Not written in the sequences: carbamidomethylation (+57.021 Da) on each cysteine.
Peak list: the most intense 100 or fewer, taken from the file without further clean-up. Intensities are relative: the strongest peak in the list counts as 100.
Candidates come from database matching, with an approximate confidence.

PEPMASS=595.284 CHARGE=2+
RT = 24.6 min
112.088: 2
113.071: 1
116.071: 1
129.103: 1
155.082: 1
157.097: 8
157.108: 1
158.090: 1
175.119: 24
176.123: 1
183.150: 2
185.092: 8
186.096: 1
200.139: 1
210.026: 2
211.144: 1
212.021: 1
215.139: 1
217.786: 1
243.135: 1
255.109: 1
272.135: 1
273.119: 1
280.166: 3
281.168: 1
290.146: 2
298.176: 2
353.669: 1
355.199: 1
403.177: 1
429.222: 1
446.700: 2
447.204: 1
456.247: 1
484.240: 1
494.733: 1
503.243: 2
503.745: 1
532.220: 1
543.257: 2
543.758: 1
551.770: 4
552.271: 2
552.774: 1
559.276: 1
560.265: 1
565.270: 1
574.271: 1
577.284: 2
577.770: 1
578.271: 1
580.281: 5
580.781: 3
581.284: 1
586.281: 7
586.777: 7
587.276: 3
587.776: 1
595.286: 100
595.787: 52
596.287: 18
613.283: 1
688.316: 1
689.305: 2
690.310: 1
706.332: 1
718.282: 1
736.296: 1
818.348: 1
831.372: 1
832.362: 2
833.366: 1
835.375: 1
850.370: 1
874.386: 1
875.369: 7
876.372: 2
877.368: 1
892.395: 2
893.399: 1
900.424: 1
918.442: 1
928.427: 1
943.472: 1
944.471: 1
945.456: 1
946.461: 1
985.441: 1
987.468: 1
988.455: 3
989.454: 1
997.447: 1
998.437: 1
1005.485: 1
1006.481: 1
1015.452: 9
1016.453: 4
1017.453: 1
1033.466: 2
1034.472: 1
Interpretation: SPLGEEMRDR
Certainty: 0.99
Modifications: none | Monoisotopic mass: 1188.5557 Da | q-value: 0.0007 | Species: Homo sapiens
Fragment matches: 175.12 (y1) | 290.15 (y2) | 577.28 (y4) | 706.33 (y5) | 353.67 (y5(2+)) | 835.38 (y6) | 892.40 (y7) | 446.70 (y7(2+)) | 1005.49 (y8) | 503.24 (y8(2+)) | 551.77 (y9(2+)) | 185.09 (b2) | 298.18 (b3) | 355.20 (b4) | 484.24 (b5) | 613.28 (b6) | 900.42 (b8) | 1015.45 (b9) | 157.11 (y1-H2O) | 158.09 (y1-NH3) | 272.14 (y2-H2O) | 273.12 (y2-NH3) | 429.22 (y3-NH3) | 559.28 (y4-H2O) | 560.27 (y4-NH3) | 688.32 (y5-H2O) | 689.31 (y5-NH3) | 818.35 (y6-NH3) | 874.39 (y7-H2O) | 875.37 (y7-NH3) | 987.47 (y8-H2O) | 988.46 (y8-NH3) | 494.73 (y8-NH3(2+)) | 543.26 (y9-NH3(2+)) | 280.17 (b3-H2O) | 997.45 (b9-H2O) | 157.10 (a2) | 456.25 (a5) | 586.28 (precursor-H2O(2+)) | 586.78 (precursor-NH3(2+)) | 595.29 (precursor(2+)) | 183.15 (int PL-CO) | 211.14 (int PL) | 403.18 (int MRD) | 532.22 (int EMRD) | 112.09 (immonium R-NH3) | 176.12 (y1+i) | 186.10 (b2+i) | 281.17 (b3-H2O+i) | 447.20 (y7(2+)+i) | 503.75 (y8(2+)+i) | 543.76 (y9-NH3(2+)+i) | 552.27 (y9(2+)+i) | 552.77 (y9(2+)+2i) | 587.28 (precursor-NH3(2+)+i) | 587.78 (precursor-NH3(2+)+2i) | 595.79 (precursor(2+)+i) | 596.29 (precursor(2+)+2i) | 690.31 (y5-NH3+i) | 876.37 (y7-NH3+i) | 877.37 (y7-NH3+2i) | 893.40 (y7+i) | 989.45 (y8-NH3+i) | 1006.48 (y8+i) | 1016.45 (b9+i) | 1017.45 (b9+2i)

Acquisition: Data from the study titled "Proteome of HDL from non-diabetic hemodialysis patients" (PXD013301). Taxonomy: Homo sapiens. The study characterises the protein composition of HDL particles isolated from plasma of non-diabetic hemodialysis patients and compares it with HDL from healthy potential kidney donors. Label-free quantification identifies HDL proteins that are more or less abundant in hemodialysis patients. Experimental condition: material: HDL from plasma; clinical group: hemodialysis, non-diabetic. Proteolysis: trypsin. The spectra were recorded on Q Exactive.